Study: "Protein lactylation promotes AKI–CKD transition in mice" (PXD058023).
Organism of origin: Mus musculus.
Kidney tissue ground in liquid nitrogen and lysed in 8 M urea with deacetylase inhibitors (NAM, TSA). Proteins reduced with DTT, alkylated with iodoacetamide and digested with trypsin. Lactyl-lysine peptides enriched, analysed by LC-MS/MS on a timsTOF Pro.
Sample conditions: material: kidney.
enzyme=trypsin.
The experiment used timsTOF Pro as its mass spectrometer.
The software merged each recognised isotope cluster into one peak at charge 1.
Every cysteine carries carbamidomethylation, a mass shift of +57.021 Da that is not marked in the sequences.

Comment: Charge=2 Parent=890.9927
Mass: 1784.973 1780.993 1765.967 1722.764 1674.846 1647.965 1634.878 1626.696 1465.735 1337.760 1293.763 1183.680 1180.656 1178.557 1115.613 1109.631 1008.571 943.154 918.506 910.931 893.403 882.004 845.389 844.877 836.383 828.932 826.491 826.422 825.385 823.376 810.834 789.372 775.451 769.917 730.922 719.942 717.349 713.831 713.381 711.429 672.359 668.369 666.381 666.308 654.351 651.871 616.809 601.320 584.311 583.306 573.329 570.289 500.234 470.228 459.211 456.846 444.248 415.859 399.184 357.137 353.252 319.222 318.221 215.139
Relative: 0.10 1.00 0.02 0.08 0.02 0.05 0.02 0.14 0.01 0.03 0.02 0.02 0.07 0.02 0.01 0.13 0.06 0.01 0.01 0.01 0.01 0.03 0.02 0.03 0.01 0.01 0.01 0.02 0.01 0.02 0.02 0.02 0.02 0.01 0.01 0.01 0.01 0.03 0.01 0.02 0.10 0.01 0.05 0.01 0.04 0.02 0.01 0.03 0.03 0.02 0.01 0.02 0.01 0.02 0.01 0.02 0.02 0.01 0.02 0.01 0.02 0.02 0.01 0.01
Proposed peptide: TIDSALATQK[hydroxyisobutyryl]YSVAVK (toss-up)
Observed mass: 1779.971 Da
What each peak is: 215.139 = b2; 399.184 = b4-H2O; 444.248 = int. TQK[hydroxyisobutyryl]; 470.228 = b5-H2O; 573.329 = a6; 583.306 = b6-H2O; 601.320 = b6; 654.351 = b7-H2O; 666.381 = y6; 672.359 = b7; 1008.571 = y8; 1109.631 = y9; 1115.613 = b10; 1180.656 = y10; 1293.763 = y11; 1634.878 = b15